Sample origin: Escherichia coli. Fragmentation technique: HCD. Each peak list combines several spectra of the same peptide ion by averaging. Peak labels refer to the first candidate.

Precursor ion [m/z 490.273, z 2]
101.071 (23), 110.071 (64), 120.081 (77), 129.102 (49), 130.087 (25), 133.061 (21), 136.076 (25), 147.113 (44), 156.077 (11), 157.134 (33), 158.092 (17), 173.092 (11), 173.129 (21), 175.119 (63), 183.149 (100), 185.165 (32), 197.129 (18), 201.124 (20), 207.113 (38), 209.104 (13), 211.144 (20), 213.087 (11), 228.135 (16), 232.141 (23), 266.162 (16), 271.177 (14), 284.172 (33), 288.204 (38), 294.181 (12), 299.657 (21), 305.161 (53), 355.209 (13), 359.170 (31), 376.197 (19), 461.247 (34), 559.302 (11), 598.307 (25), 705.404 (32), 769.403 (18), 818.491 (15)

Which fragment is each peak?
147.113 y1, 284.172 y2, 355.209 y3, 769.403 y7, 211.144 b2, 129.102 y1-H2O, 130.087 y1-NH3, 266.162 y2-H2O, 598.307 y5-NH3, 299.657 y5-NH3^2+, 705.404 y7-CH4SO, 818.491 y8-CH4SO, 183.149 a2, 110.071 imm. H

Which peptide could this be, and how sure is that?
PLGPM[Oxidation]LAHK - firm

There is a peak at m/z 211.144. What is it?
m/z 211.144 is b2: the first 2 residues (PL), charge 1+.